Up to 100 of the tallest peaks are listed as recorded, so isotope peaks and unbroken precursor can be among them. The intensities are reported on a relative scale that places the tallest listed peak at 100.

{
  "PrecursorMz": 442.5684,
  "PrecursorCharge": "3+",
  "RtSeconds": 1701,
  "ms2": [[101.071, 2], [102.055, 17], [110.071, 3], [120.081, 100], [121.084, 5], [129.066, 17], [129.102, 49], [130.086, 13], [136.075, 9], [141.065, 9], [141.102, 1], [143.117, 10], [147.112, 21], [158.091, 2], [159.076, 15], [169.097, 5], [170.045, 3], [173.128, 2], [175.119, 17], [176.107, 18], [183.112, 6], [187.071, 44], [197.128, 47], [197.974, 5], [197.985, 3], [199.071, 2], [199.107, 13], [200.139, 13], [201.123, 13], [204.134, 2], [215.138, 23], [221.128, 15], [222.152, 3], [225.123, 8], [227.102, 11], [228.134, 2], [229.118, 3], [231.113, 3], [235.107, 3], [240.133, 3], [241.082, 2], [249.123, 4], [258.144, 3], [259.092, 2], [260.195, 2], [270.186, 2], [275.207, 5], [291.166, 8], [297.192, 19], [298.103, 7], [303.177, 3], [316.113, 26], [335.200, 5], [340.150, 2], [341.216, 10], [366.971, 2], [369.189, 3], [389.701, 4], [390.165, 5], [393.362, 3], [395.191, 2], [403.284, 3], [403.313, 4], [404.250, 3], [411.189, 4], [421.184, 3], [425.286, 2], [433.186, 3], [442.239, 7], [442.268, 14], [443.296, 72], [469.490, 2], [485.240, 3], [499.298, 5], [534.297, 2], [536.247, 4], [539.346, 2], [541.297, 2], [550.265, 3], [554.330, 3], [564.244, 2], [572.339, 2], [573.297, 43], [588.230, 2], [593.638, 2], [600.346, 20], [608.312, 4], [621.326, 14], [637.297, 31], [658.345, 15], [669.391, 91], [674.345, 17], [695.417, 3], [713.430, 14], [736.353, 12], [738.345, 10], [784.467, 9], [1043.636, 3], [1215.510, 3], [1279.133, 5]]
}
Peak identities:
- 102.06: a1
- 129.10: y1-H2O
- 130.09: y1-NH3
- 147.11: y1
- 215.14: a2
- 222.15: y4(2+)
- 225.12: b2-H2O
- 275.21: y2
- 297.19: PAK internal
- 298.10: GEE-H2O internal
- 316.11: GEE internal
- 335.20: y6(2+)
- 395.19: PEPA internal
- 411.19: b4-H2O
- 425.29: y4-H2O
- 554.33: y5-H2O
- 572.34: y5
- 669.39: y6
- 736.35: b7-H2O
ID: EIGEEVPEPAKK (probable, 90%)
Formula: C58H96N14O21
Precursor mass error: -3.1 ppm
Explained intensity: 28%
Bond coverage: 5 of 11
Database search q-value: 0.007
Measured neutral mass: 1324.683 Da
Stretches of unproven order: E1-V6, P9-A10

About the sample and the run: In terms of species, the sample is from Schistosoma mansoni. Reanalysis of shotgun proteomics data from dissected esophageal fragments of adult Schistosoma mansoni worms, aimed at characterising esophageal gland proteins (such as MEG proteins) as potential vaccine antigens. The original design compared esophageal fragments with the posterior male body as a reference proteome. Experimental condition: material: esophageal fragment of adult worm; time: adult, 45 days after mouse infection. Digestion protease: trypsin. Mass spectrometer used: Q Exactive HF.